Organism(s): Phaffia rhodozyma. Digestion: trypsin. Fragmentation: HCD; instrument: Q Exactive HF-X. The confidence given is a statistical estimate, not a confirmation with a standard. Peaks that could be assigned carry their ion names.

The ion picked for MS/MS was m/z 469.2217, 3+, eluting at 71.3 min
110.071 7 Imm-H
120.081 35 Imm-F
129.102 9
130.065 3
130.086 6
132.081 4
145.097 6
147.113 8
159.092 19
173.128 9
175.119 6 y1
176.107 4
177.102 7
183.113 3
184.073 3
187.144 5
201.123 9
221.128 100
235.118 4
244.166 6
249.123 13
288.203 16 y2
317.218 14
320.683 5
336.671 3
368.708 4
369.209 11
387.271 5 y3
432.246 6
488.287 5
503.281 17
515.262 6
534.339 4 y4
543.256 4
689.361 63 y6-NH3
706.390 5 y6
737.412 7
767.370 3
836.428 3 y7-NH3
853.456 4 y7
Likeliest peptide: NDGEHFGDFVIR [very strong]
Precursor mass error: +0.7 ppm | Intensity explained: 33% | Bonds covered: 6 of 11 | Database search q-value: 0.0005 | Protein: assimilatory sulfite reductase (NADPH) (A0A0F7SFS4) | Location: 1388-1399 | Neutral mass: 1404.643 Da